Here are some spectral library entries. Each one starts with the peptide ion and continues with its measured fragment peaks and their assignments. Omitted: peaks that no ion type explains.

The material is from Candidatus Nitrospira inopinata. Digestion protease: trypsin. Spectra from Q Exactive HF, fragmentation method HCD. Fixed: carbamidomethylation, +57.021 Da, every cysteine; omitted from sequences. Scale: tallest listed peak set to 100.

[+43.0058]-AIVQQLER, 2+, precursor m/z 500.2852
72.082:21 V immonium
84.045:1 E-H2O immonium
86.097:100 L/I immonium
87.056:6 a1
101.072:3 Q immonium
115.051:12 b1
158.093:1 y1-NH3
175.119:20 y1
185.165:6 internal IV-CO
200.140:10 a2
213.160:3 internal IV
228.135:55 b2
243.135:1 internal LE
257.125:3 internal QQ
287.136:2 y2-NH3
299.209:1 a3
304.162:10 y2
327.203:6 b3
328.180:7 y5-H2O²⁺
337.185:2 y5²⁺
356.194:3 internal VQQ
378.207:1 y6-NH3²⁺
386.719:2 y6²⁺
400.219:1 y3-NH3
417.246:9 y3
469.279:1 internal IVQQ
527.294:4 y4-H2O
528.278:4 y4-NH3
545.305:24 y4
655.353:7 y5-H2O
656.338:12 y5-NH3
673.364:49 y5
755.407:2 y6-NH3
772.432:48 y6
885.517:6 y7
ID confidence: 0.85

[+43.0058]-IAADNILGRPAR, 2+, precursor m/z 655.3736
112.088:4 R-NH3 immonium
129.103:23 a1
157.097:16 b1
175.119:31 y1
228.135:20 b2
299.172:4 b3
343.210:18 y3
372.152:4 internal AADN
414.199:4 b4
440.262:4 y8-NH3²⁺
448.776:80 y8²⁺
506.289:4 y9²⁺
539.306:14 y5-NH3
541.809:4 y10²⁺
556.333:4 y5
577.327:11 y11²⁺
641.326:5 b6
646.858:100 parent-NH3²⁺
652.390:16 y6-NH3
669.419:5 y6
765.472:3 y7-NH3
879.516:5 y8-NH3
967.535:3 b9
994.544:6 y9-NH3
1065.586:5 y10-NH3
1135.628:4 b11
1136.619:8 y11-NH3
1153.642:4 y11
ID confidence: 0.85

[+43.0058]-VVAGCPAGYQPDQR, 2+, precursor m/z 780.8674
115.087:13 a1
133.044:11 C(cam) immonium
136.076:11 Y immonium
143.082:25 b1
169.098:6 internal PA
171.113:9 internal VA
175.119:26 y1
226.119:8 internal QP
228.135:8 internal VAG
242.150:48 b2
289.097:8 internal AGC
303.178:57 y2
313.188:30 b3
370.210:16 b4
515.259:27 y4
516.250:21 y9²⁺
517.242:9 internal PAGYQ
643.314:12 y5
737.347:9 b8-H2O
863.403:21 y7
934.448:14 y8
1031.492:100 y9
1191.526:8 y10
1248.545:21 y11
1319.583:11 y12
ID confidence: 0.85

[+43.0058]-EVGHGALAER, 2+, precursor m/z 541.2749
86.097:4 L/I immonium
102.056:8 E immonium
110.072:52 H immonium
112.088:2 R-NH3 immonium
145.061:10 a1
158.093:3 y1-NH3
167.093:16 internal GH-CO
173.056:57 b1
175.119:31 y1
195.088:18 internal GH
244.129:2 a2
252.110:3 internal GHG
272.124:11 b2
287.135:3 y2-NH3
294.156:5 internal VGH
304.162:3 y2
323.147:2 internal GHGA
329.146:4 b3
358.173:3 y3-NH3
375.199:8 y3
377.205:66 y7²⁺
396.710:2 y8-H2O²⁺
405.715:39 y8²⁺
438.210:6 a4
446.244:5 y9-H2O²⁺
455.250:31 y9²⁺
466.205:6 b4
488.283:12 y4
523.226:3 b5
532.269:6 parent-H2O²⁺
532.761:14 parent-NH3²⁺
559.321:16 y5
594.263:3 b6
599.317:2 y6-NH3
616.342:100 y6
753.401:20 y7
810.423:43 y8
909.493:5 y9
ID confidence: 0.90

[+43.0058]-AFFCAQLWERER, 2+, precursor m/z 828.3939
120.081:100 F immonium
133.043:11 C(cam) immonium
158.093:6 y1-NH3
175.119:69 y1
262.119:46 b2
304.162:12 y2
308.107:9 internal FC
360.135:11 internal CAQ
409.188:16 b3
443.237:10 y3-NH3
460.264:16 y3
544.288:7 y8²⁺
569.217:6 b4
572.280:15 y4-NH3
624.301:13 y9²⁺
697.836:15 y10²⁺
758.359:33 y5-NH3
771.370:14 y11²⁺
819.385:6 parent-H2O²⁺
819.879:98 parent-NH3²⁺
871.443:24 y6-NH3
888.469:6 y6
999.502:21 y7-NH3
1070.540:31 y8-NH3
1230.571:28 y9-NH3
1247.593:8 y9
1377.649:13 y10-NH3
1453.669:7 a11
1481.663:10 b11
ID confidence: 0.90